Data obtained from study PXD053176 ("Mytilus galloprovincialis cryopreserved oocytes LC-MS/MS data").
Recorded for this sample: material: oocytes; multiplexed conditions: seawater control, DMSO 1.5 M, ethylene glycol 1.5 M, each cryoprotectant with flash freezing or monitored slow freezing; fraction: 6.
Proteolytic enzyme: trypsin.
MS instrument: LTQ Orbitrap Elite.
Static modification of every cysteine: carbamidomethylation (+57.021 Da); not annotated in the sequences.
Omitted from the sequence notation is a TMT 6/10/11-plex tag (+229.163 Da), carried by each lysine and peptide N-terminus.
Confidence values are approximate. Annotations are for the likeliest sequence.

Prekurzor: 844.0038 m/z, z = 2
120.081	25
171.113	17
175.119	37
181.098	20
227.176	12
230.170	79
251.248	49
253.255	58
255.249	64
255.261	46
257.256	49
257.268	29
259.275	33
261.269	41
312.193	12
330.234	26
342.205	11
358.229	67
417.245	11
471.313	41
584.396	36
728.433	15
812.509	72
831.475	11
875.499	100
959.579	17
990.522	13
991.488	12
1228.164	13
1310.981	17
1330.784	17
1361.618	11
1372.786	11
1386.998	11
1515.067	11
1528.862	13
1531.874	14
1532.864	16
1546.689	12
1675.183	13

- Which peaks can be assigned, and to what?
  y1 +R 175.119, y3 +IE 417.245, y6 +PTL 728.433, y7 +F 875.499, y8 +D 990.522, b1 +Q 358.229, b2 +I 471.313, b3 +L 584.396, b5 +ID 812.509, b6 +F 959.579, a1 330.234, int(PTL) 312.193, int(LID) 342.205, F immonium 120.081, whole tag 230.170

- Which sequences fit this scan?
  QILIDFPTLIER [0.99]

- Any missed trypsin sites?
  Missed cleavages: none.

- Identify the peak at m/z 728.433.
  Assignment for m/z 728.433: y6, i.e. the last 6 residues (PTLIER), charge 1+.

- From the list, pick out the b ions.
  b1, b2, b3, b5 and b6.

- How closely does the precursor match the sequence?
  The error is +0.7 ppm, given a calculated m/z of 844.0032.